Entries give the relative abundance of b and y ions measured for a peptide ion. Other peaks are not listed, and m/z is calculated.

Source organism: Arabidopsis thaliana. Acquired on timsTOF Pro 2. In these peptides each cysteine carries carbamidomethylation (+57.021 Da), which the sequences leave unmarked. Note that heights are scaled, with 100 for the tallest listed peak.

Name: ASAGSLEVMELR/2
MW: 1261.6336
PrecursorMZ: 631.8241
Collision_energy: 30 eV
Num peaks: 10
288.203 66 y2
374.167 66 b5
417.246 96 y3
548.286 41 y4
647.354 45 y5
776.397 100 y6
846.403 97 b9
889.481 82 y7
976.513 53 y8
1033.535 59 y9

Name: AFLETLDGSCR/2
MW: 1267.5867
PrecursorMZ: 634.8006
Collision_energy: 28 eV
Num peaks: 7
332.197 54 b3
461.239 31 b4
594.230 100 y5
707.314 34 y6
808.362 53 y7
937.404 47 y8
1050.488 57 y9

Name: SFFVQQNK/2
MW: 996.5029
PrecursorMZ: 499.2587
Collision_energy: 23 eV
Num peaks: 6
382.176 89 b3
389.214 92 y3
517.273 85 y4
616.341 68 y5
763.410 84 y6
910.478 100 y7

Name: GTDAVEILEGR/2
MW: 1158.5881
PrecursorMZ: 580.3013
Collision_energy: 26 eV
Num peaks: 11
345.140 87 b4
444.209 7 b5
474.267 82 y4
573.251 75 b6
587.351 98 y5
686.336 51 b7
716.394 67 y6
799.420 100 b8
815.462 49 y7
886.499 73 y8
1001.526 81 y9

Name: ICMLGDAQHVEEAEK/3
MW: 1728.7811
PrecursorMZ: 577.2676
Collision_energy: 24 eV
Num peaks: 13
274.122 56 b2
405.162 61 b3
518.247 41 b4
578.267 78 y10^2
606.778 48 y11^2
663.320 58 y12^2
704.346 46 y6
728.840 100 y13^2
761.332 25 b7
808.856 47 y14^2
841.405 71 y7
1040.501 12 y9
1212.549 20 y11

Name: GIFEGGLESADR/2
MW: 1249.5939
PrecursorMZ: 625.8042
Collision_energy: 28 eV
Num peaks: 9
318.181 58 b3
447.224 100 b4
504.245 55 b5
577.258 86 y5
674.351 28 b7
690.342 58 y6
747.363 57 y7
804.385 46 y8
933.427 27 y9

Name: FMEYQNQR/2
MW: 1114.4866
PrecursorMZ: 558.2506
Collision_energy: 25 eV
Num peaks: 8
279.116 49 b2
408.159 69 b3
417.220 37 y3
545.279 44 y4
699.281 47 b5
708.342 30 y5
837.385 100 y6
968.425 36 y7

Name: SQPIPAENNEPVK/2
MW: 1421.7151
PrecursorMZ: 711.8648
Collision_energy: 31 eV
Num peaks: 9
216.098 88 b2
313.151 44 b3
426.235 26 b4
523.287 35 b5
700.362 34 y6
829.405 46 y7
997.495 29 y9
1110.579 100 y10
1207.632 37 y11

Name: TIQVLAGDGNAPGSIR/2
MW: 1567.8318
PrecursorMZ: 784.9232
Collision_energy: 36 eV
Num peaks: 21
288.203 100 y2
343.198 63 b3
375.235 65 y3
442.266 78 b4
529.309 62 y5
555.350 42 b5
600.346 92 y6
626.387 38 b6
683.409 39 b7
714.389 63 y7
771.411 53 y8
798.436 35 b8
855.457 33 b9
886.438 56 y9
943.459 69 y10
969.500 22 b10
1014.496 83 y11
1040.537 52 b11
1127.580 52 y12
1226.649 26 y13
1354.707 5 y14

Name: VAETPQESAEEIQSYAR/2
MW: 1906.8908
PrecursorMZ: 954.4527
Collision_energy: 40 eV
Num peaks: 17
246.156 83 y2
401.203 50 b4
409.219 63 y3
496.251 86 y4
624.310 63 y5
626.314 79 b6
755.357 100 b7
866.437 57 y7
913.426 65 b9
995.479 90 y8
1042.469 67 b10
1066.516 33 y9
1153.548 48 y10
1282.591 53 y11
1284.595 15 b12
1412.654 19 b13
1507.702 32 y13

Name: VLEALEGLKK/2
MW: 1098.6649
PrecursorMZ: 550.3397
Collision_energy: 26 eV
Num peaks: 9
342.202 71 b3
413.239 33 b4
445.313 55 y4
574.356 55 y5
687.440 58 y6
758.477 44 y7
825.472 54 b8
887.520 100 y8
1000.604 42 y9

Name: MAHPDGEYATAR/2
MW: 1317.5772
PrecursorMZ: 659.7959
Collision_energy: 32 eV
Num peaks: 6
340.144 28 b3
710.347 73 y6
767.368 91 y7
882.395 100 y8
979.448 66 y9
1116.507 31 y10